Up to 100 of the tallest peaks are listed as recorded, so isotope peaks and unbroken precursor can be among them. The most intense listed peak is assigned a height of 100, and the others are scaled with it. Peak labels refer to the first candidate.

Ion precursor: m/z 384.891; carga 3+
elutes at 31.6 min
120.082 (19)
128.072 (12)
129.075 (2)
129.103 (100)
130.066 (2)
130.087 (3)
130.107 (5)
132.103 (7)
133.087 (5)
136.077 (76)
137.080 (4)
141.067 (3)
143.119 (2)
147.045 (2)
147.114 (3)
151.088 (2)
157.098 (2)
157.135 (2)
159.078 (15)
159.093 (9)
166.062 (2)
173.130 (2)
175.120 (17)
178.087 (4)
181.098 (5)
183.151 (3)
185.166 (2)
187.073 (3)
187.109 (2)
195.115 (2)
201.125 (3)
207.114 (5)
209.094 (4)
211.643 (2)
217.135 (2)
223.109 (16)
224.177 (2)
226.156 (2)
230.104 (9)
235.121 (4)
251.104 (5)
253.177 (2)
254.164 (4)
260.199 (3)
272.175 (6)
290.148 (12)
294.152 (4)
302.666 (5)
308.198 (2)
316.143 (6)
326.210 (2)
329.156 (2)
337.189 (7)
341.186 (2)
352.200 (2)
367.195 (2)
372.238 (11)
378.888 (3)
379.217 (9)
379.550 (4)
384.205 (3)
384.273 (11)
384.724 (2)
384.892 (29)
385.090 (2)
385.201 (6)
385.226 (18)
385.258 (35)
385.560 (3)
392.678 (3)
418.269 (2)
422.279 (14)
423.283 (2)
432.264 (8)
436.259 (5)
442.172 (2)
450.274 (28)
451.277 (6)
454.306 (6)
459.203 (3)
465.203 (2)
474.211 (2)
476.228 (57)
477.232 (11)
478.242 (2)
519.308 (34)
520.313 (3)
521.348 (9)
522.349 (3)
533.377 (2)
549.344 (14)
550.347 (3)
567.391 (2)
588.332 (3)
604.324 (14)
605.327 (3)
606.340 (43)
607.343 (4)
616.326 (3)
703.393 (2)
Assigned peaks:
175.120  y1
290.148  y2
476.228  y3
604.324  y4
302.666  y4++
703.393  y5
352.200  y5++
209.094  b2
337.189  b3
450.274  b4
549.344  b5
432.264  b7++
459.203  y3-NH3
230.104  y3-NH3++
294.152  y4-NH3++
181.098  a2
422.279  a4
521.348  a5
378.888  p-H2O+++
379.217  p-NH3+++
384.892  p+++
159.093  Imm-W
379.550  p-NH3+++ isotope
385.226  p+++ isotope
385.560  p+++ 2nd isotope
423.283  a4 isotope
451.277  b4 isotope
477.232  y3 isotope
522.349  a5 isotope
550.347  b5 isotope
605.327  y4 isotope
Best candidate: [Gln->pyro-Glu]-QPKIVKWDR
P(correct): 0.99
Intensity explained: 37%; Bond coverage: 7 of 8; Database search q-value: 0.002; From protein: Beta-2-microglobulin (B2M, P61769); Location: 109-117; Taxon: Homo sapiens

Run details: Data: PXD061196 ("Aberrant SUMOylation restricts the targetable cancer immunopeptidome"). The analysed material came from Homo sapiens. Recorded for this sample: strain: Karpas-1106P; material: cells (cell line); health: primary mediastinal large B-cell lymphoma; extract: HLA class-I bound peptides (W6/32 immunopurification). Digestion protocol: none (no protease). How were the spectra acquired? On Q Exactive, using HCD.